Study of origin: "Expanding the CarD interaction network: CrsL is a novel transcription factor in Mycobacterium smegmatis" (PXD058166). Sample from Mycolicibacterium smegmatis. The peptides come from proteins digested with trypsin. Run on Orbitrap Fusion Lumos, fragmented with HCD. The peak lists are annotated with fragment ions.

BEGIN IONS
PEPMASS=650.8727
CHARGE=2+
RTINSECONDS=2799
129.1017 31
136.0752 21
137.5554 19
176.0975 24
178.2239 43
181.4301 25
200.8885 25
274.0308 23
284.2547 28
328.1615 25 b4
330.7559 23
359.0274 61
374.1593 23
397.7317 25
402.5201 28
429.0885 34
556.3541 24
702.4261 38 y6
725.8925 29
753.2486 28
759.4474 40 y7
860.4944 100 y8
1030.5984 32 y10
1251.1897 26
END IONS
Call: AAQGITGPLFIGR
Certainty: 90%
PTMs: none; Calculated mass: 1299.7299 Da; Error: +0.7 ppm; Intensity explained: 30%; Bond coverage: 5 of 12; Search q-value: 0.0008; Source protein: Phosphoglucomutase, alpha-D-glucose phosphate-specific (pgm, A0QUA6); Precursor neutral mass: 1299.731 Da; Residues whose order the peaks leave open: A1-Q3, P8-R13